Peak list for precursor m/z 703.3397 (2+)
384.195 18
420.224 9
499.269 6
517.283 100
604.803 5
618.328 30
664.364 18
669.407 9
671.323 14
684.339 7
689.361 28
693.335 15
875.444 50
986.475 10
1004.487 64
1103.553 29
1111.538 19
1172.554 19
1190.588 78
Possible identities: {"SQSVEWATPWSK": "90%"}
Chemical formula: C64H92N16O20; Theoretical neutral mass: 1404.6674 Da; Matched intensity: 83%; Cleavages seen: 9 of 11; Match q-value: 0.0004; Order not shown by the fragments: S1-Q2, S11-K12
Fragment assignments:
ion	m/z
b4-H2O	384.195
y3	420.224
y4-H2O	499.269
y4	517.283
y5	618.328
y6	689.361
y7	875.444
b9	986.475
y8	1004.487
y9	1103.553
b10	1172.554
y10	1190.588

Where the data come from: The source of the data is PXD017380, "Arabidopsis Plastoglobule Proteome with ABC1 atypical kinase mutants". Taxonomy: Arabidopsis thaliana. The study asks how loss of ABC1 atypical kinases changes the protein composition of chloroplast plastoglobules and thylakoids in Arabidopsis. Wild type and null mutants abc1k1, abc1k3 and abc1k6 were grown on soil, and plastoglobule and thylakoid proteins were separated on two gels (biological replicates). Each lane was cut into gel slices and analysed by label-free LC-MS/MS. The sample: strain: Col-0; time: 2.5 weeks growth; medium: soil, 16 hour photoperiod. The peptides come from proteins digested with trypsin. Instrument of acquisition: Q Exactive.